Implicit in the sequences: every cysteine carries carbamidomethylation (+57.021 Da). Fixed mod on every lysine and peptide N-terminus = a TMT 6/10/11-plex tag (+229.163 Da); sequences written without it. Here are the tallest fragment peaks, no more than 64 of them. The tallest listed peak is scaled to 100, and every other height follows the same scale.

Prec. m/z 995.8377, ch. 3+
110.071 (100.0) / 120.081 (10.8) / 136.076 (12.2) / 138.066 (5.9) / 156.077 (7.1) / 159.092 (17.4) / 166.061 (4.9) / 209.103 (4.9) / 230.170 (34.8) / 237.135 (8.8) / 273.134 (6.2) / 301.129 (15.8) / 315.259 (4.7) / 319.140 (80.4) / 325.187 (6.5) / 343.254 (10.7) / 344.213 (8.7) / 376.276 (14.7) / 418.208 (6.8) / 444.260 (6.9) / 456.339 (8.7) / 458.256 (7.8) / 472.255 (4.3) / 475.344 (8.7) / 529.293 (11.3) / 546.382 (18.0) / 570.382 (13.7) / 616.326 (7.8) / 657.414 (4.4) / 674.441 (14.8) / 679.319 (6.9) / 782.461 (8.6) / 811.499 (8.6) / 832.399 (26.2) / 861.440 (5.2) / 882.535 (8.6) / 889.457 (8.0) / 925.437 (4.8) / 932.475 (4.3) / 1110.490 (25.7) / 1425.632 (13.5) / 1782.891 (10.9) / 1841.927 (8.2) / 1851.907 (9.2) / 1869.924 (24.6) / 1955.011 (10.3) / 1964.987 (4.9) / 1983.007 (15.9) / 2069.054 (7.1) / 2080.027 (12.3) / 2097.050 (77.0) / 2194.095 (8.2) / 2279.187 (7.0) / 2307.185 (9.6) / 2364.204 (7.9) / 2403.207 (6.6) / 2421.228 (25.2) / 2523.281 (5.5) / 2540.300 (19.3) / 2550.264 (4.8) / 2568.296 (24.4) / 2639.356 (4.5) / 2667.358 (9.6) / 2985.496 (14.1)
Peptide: NNASTDYDLSDKSINPLGGFVHY
ID confidence: 99%
Could also be: none close
Modifications: only the fixed ones | Formula: C127[13C]8H203N31[15N]2O43 | Explained intensity: 78% | Protein: Large ribosomal subunit protein uL3 (RPL3, P39023) | Position in protein: 301-323 | Taxon: Homo sapiens | Neutral mass: 2984.491 Da | Residues the ladder does not order: T5-D6, Y7-D8, L9-D11, H22-Y23
Fragment annotation:
- 110.071: imm(H)
- 319.140: y2
- 2097.050: b15
- 230.170: intact tag
- 832.399: b6
- 1110.490: b8
- 2421.228: b19
- 1869.924: b13
- 2568.296: b20
- 2540.300: a20
- 1983.007: b14
- 301.129: y2-H2O
- 2985.496: prec
- 1425.632: b11
- 2080.027: b15-NH3
- 136.076: imm(Y)
- 529.293: b3
- 1782.891: b12
- 120.081: imm(F)
- 1955.011: a14
- 2667.358: b21
- 2307.185: b17
- 1851.907: b13-H2O
- 237.135: int VH
- 344.213: b1
- 2194.095: b16
- 1841.927: a13
- 889.457: y8
- 2364.204: b18
- 616.326: b4
- 458.256: b2
- 2069.054: a15
- 2279.187: a17
- 679.319: y6
- 418.208: y3
- 2403.207: b19-H2O
- 325.187: int INP
- 1964.987: b14-H2O
- 2639.356: a21
- 472.255: int PLGGF

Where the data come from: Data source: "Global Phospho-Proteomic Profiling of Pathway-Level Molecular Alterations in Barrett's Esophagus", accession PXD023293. Taxon: Homo sapiens. The sample: material: esophageal biopsy; multiplexed: Barrett's esophagus, paired adjacent normal and non-Barrett's control biopsies. The peptides result from digestion with trypsin. Analysis was carried out on Q Exactive HF-X. Fragment peaks have been charge-reduced to 1+ wherever their charge could be determined.